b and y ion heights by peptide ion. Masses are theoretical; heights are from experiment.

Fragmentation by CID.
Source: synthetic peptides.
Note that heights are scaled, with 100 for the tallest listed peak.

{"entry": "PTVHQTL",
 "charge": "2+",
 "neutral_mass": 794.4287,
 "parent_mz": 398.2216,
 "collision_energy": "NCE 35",
 "mz": [132.102, 199.108, 233.150, 282.150, 298.176, 332.674, 349.695, 361.208, 435.235, 498.267, 563.294, 597.336, 664.341, 698.383],
 "h": [8, 11, 33, 25, 2, 100, 3, 13, 27, 6, 30, 18, 16, 15],
 "label": ["y1", "b2", "y2", "b5(2+)", "b3", "b6(2+)", "y6(2+)", "y3", "b4", "y4", "b5", "y5", "b6", "y6"]}

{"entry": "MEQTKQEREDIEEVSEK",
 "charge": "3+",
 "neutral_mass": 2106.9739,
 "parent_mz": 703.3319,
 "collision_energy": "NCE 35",
 "mz": [261.090, 276.155, 309.649, 363.187, 389.149, 417.216, 462.256, 490.197, 516.251, 539.251, 580.772, 591.298, 617.302, 618.292, 638.285, 681.823, 694.827, 720.341, 746.350, 759.349, 809.900, 823.870, 833.425, 860.423, 873.404, 875.393, 916.920, 924.453, 948.452, 981.441, 988.974, 1031.494, 1077.495],
 "h": [2, 2, 3, 6, 3, 4, 12, 2, 3, 1, 4, 6, 11, 3, 22, 100, 27, 3, 17, 5, 11, 14, 11, 23, 7, 2, 5, 26, 2, 9, 51, 1, 3],
 "label": ["b2", "y2", "b5(2+)", "y3", "b3", "y7(2+)", "y4", "b4", "b8(2+)", "y9(2+)", "b9(2+)", "y5", "y10(2+)", "b5", "b10(2+)", "y11(2+)", "b11(2+)", "y6", "b6", "b12(2+)", "y13(2+)", "b13(2+)", "y7", "y14(2+)", "b14(2+)", "b7", "b15(2+)", "y15(2+)", "y8", "b16(2+)", "y16(2+)", "b8", "y9"]}

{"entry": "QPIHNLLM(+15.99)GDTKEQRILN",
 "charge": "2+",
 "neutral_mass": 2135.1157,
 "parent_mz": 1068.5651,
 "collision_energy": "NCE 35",
 "mz": [643.389, 899.467, 956.009, 1001.574, 1002.538],
 "h": [25, 50, 25, 100, 50],
 "label": ["y5", "y15(2+)", "y16(2+)", "y8", "b17(2+)"]}

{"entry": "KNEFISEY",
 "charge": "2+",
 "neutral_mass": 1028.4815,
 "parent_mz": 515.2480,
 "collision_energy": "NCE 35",
 "mz": [182.081, 243.145, 311.124, 372.188, 398.156, 424.711, 632.340, 658.308, 719.372, 848.415],
 "h": [24, 2, 7, 4, 63, 4, 100, 5, 17, 61],
 "label": ["y1", "b2", "y2", "b3", "y3", "b7(2+)", "b5", "y5", "b6", "b7"]}

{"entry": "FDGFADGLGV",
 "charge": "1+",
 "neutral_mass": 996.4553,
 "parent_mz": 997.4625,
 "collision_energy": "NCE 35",
 "mz": [320.124, 460.240, 467.193, 531.277, 538.230, 653.257, 678.346, 710.278, 735.367, 823.362, 850.394, 880.384],
 "h": [2, 7, 1, 9, 4, 20, 3, 10, 10, 100, 3, 39],
 "label": ["b3", "y5", "b4", "y6", "b5", "b6", "y7", "b7", "y8", "b8", "y9", "b9"]}

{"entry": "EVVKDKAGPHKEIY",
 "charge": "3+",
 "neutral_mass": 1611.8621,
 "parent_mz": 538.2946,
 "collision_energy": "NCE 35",
 "mz": [182.081, 229.118, 286.158, 295.165, 328.187, 345.184, 385.724, 393.711, 414.235, 422.222, 424.208, 456.282, 457.740, 462.761, 521.788, 531.291, 552.303, 571.309, 579.301, 595.338, 643.349, 659.859, 689.362, 692.883, 699.404, 716.401, 742.417, 770.441, 786.414, 827.462, 843.436, 914.473],
 "h": [21, 5, 2, 6, 2, 2, 11, 10, 1, 12, 2, 4, 19, 20, 55, 3, 4, 10, 25, 9, 36, 6, 5, 72, 7, 100, 6, 1, 4, 1, 3, 3],
 "label": ["y1", "b2", "b5(2+)", "y2", "b3", "y5(2+)", "b7(2+)", "y6(2+)", "b8(2+)", "y7(2+)", "y3", "b4", "y8(2+)", "b9(2+)", "y9(2+)", "b10(2+)", "y4", "b5", "y10(2+)", "b11(2+)", "y11(2+)", "b12(2+)", "y5", "y12(2+)", "b6", "b13(2+)", "y13(2+)", "b7", "y6", "b8", "y7", "y8"]}

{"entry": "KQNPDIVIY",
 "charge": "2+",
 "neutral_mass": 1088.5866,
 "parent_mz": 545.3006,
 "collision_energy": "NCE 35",
 "mz": [182.081, 295.165, 371.204, 394.234, 398.222, 454.764, 507.318, 583.283, 696.367, 719.397, 795.436, 833.440, 908.520],
 "h": [19, 44, 6, 7, 30, 95, 2, 2, 18, 6, 100, 2, 50],
 "label": ["y1", "y2", "b3", "y3", "b7(2+)", "b8(2+)", "y4", "b5", "b6", "y6", "b7", "y7", "b8"]}

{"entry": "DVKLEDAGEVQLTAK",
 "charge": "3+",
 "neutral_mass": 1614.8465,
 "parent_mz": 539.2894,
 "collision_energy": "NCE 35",
 "mz": [215.103, 216.644, 218.150, 228.644, 280.674, 293.166, 319.198, 330.208, 343.198, 386.198, 394.729, 414.709, 423.240, 432.282, 456.282, 458.759, 479.230, 516.272, 528.764, 560.340, 580.793, 585.324, 592.793, 637.335, 649.335, 659.409, 700.351, 701.383, 735.378, 750.917, 771.388, 788.451, 828.410, 845.473, 957.452, 1056.521],
 "h": [15, 3, 19, 7, 4, 3, 24, 36, 6, 16, 6, 25, 28, 60, 10, 15, 54, 18, 52, 98, 6, 16, 18, 30, 49, 93, 100, 43, 33, 3, 28, 15, 13, 18, 45, 4],
 "label": ["b2", "y4(2+)", "y2", "b4(2+)", "y5(2+)", "b5(2+)", "y3", "y6(2+)", "b3", "b7(2+)", "y7(2+)", "b8(2+)", "y8(2+)", "y4", "b4", "y9(2+)", "b9(2+)", "y10(2+)", "b10(2+)", "y5", "y11(2+)", "b5", "b11(2+)", "y12(2+)", "b12(2+)", "y6", "b6", "y13(2+)", "b14(2+)", "y14(2+)", "b7", "y7", "b8", "y8", "b9", "b10"]}

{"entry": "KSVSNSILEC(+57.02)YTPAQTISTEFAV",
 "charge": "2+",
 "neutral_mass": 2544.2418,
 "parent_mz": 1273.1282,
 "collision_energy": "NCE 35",
 "mz": [465.234, 566.282, 603.310, 641.311, 653.314, 691.835, 716.394, 740.361, 766.398, 775.880, 829.478, 839.909, 867.446, 890.433, 946.975, 958.520, 990.491, 995.504, 1041.015, 1066.542, 1105.536, 1118.551, 1163.594, 1179.070, 1214.589, 1281.614, 1382.662, 1427.705, 1479.715, 1550.752, 1587.736, 1678.811, 1716.779, 1779.858, 1829.863, 1892.942, 1979.974],
 "h": [2, 2, 2, 1, 4, 2, 10, 1, 7, 2, 16, 7, 5, 3, 3, 28, 5, 6, 5, 4, 12, 9, 67, 15, 24, 11, 100, 6, 1, 10, 15, 16, 9, 6, 7, 22, 5],
 "label": ["y4", "y5", "b6", "b11(2+)", "y6", "b12(2+)", "b7", "b13(2+)", "y7", "b14(2+)", "b8", "b15(2+)", "y8", "b16(2+)", "b17(2+)", "b9", "b18(2+)", "y9", "b19(2+)", "y10", "b20(2+)", "b10", "y11", "b21(2+)", "b22(2+)", "b11", "b12", "y13", "b13", "b14", "y14", "b15", "y15", "b16", "y16", "b17", "b18"]}

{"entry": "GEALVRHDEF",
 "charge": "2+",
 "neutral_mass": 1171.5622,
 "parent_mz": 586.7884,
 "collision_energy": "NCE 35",
 "mz": [187.071, 258.108, 295.129, 371.193, 382.214, 401.696, 410.156, 439.728, 458.238, 470.261, 493.756, 504.249, 547.215, 558.278, 626.362, 703.316, 763.421, 802.384, 878.448, 915.468, 986.505, 1007.490],
 "h": [11, 19, 2, 15, 4, 1, 2, 29, 13, 4, 53, 100, 14, 4, 16, 36, 18, 37, 22, 10, 8, 2],
 "label": ["b2", "b3", "y2", "b4", "b7(2+)", "y6(2+)", "y3", "b8(2+)", "y7(2+)", "b5", "y8(2+)", "b9(2+)", "y4", "y9(2+)", "b6", "y5", "b7", "y6", "b8", "y7", "y8", "b9"]}

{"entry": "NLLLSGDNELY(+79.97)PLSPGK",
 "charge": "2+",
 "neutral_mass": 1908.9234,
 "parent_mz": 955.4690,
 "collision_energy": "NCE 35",
 "mz": [301.187, 341.218, 388.219, 454.302, 477.738, 501.303, 541.334, 542.260, 598.356, 599.281, 656.795, 685.305, 713.383, 728.821, 785.363, 827.426, 841.386, 841.905, 898.448, 1069.552, 1083.512, 1197.555, 1312.582, 1369.604, 1409.635, 1456.636, 1522.719, 1569.720, 1609.751, 1682.804, 1763.825],
 "h": [12, 7, 8, 5, 2, 7, 4, 9, 100, 16, 4, 4, 5, 8, 10, 10, 47, 11, 10, 14, 36, 8, 81, 13, 4, 21, 9, 8, 18, 3, 2],
 "label": ["y3", "b3", "y4", "b4", "y8(2+)", "y5", "b5", "y9(2+)", "y6", "y10(2+)", "y11(2+)", "y12(2+)", "b7", "y13(2+)", "y14(2+)", "b8", "y7", "y15(2+)", "y16(2+)", "b10", "y9", "y10", "y11", "y12", "b12", "y13", "b13", "y14", "b14", "y15", "b16"]}